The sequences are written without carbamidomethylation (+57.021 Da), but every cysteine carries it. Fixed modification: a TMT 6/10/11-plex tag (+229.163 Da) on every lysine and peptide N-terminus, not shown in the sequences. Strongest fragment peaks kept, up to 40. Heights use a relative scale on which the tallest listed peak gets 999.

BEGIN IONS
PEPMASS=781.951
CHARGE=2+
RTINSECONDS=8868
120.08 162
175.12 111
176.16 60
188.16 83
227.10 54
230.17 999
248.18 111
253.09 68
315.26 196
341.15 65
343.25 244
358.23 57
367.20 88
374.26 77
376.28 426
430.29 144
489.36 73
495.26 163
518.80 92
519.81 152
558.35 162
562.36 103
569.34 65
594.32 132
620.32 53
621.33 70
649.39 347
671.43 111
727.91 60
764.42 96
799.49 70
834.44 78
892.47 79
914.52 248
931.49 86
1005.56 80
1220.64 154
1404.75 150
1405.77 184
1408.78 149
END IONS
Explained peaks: 376.28 = y1 +K, 562.36 = y2 +W, 649.39 = y3 +S, 764.42 = y4 +D, 892.47 = y5 +Q, 1005.56 = y6 +L, 1220.64 = y8 +SQ, 343.25 = b1 +I, 430.29 = b2 +S, 558.35 = b3 +Q, 671.43 = b4 +L, 799.49 = b5 +Q, 914.52 = b6 +D, 315.26 = a1, 230.17 = tag ion
Peptide candidates:
* ISQLQDSWK [99%]
PTMs: only the fixed ones
Formula: C65[13C]8H117N15[15N]2O20
Monoisotopic mass: 1561.8870 Da
Source protein: Nesprin-2 (SYNE2, Q8WXH0)
Position in protein: 5784-5792
Observed mass: 1561.887 Da

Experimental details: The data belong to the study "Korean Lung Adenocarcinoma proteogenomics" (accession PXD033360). The sample analysed here came from Homo sapiens. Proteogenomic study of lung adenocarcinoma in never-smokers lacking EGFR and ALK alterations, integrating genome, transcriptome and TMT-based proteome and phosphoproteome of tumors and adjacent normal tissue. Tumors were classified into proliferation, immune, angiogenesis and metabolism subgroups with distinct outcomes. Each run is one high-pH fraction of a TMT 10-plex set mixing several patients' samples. Conditions of this sample: material: lung tissue; clinical group: never-smoker lung adenocarcinoma without EGFR or ALK alteration; extract: tryptic peptides, high-pH reversed-phase fraction, global proteome; fraction: 12. Digestion protease: trypsin. For these measurements the instrument was Q Exactive and fragmentation was done by HCD.